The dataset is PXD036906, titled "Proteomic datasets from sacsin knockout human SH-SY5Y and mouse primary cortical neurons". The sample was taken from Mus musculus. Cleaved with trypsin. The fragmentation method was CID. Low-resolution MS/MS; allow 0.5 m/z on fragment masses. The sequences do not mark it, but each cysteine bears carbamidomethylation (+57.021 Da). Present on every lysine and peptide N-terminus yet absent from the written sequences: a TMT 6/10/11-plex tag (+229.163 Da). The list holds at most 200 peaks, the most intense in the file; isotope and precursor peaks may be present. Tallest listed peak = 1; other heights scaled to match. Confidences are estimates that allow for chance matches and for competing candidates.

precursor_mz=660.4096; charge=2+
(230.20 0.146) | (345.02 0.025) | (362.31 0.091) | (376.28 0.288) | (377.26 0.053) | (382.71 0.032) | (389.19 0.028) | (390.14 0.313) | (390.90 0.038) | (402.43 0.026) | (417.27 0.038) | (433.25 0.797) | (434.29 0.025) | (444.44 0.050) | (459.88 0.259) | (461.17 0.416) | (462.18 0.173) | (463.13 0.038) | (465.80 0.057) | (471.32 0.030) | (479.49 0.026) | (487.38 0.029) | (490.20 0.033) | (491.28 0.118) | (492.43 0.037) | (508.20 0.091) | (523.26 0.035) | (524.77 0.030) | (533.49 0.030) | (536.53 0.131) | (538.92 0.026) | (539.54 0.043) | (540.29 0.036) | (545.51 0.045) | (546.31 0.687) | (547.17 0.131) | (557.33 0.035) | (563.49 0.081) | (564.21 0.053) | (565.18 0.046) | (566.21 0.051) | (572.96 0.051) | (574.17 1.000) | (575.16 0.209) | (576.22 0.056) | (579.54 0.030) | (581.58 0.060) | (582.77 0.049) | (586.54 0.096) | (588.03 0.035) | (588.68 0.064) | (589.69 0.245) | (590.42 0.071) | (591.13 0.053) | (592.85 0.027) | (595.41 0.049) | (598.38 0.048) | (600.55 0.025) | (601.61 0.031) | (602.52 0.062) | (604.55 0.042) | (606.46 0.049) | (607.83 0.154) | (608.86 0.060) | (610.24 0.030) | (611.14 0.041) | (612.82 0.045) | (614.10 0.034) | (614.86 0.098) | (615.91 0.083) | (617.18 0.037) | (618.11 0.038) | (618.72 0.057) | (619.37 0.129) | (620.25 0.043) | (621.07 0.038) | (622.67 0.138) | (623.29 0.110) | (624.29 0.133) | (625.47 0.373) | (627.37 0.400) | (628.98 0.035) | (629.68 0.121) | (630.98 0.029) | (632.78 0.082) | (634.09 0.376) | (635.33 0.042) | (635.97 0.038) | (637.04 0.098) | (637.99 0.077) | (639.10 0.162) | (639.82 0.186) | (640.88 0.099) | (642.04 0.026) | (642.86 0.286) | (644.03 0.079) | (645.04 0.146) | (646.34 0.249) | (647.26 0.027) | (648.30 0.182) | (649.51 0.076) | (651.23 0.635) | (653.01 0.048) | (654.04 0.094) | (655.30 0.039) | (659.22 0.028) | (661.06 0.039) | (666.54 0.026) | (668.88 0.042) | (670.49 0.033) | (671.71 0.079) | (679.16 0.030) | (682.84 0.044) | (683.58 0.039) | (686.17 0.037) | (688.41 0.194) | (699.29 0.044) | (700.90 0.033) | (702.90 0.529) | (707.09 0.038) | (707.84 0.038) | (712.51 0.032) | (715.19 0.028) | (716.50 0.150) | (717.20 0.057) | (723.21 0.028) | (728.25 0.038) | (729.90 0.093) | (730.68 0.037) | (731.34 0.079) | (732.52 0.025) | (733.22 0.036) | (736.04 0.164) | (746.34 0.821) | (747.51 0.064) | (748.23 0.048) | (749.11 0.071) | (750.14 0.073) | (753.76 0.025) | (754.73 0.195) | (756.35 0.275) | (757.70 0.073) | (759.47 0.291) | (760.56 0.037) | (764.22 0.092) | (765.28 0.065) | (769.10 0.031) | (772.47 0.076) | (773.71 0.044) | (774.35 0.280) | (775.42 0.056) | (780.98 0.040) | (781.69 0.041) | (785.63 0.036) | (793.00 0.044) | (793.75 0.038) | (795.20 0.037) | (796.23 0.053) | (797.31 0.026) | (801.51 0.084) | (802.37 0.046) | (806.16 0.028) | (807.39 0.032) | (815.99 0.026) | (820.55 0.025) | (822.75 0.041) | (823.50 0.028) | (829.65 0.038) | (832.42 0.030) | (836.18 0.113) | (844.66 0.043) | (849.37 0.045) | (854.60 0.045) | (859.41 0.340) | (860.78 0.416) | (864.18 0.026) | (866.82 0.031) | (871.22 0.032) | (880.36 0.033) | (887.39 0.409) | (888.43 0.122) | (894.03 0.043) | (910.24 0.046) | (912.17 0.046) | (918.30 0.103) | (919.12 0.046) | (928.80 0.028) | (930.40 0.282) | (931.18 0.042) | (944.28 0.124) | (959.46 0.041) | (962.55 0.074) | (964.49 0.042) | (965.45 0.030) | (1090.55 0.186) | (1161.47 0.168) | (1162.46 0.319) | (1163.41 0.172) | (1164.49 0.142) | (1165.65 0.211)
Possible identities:
#1 CAISILGK - high
Calculated monoisotopic mass: 1318.8048 Da
Cleavages seen: 6 of 7
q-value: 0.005
Species: Mus musculus
Termini: one end was not made by the enzyme
Peak assignments: 362.31 [a1], 376.28 [y1], 377.26 [y1 M+1], 390.14 [b1], 433.25 [y2 or a2], 461.17 [b2], 462.18 [b2 M+1], 546.31 [y3 or a3], 574.17 [b3], 575.16 [b3 M+1], 651.23 [precursor-H2O^2], 746.34 [y5], 747.51 [y5 M+1], 756.35 [b5-H2O], 774.35 [b5], 775.42 [b5 M+1], 859.41 [y6], 887.39 [b6], 888.43 [b6 M+1], 930.40 [y7], 944.28 [b7]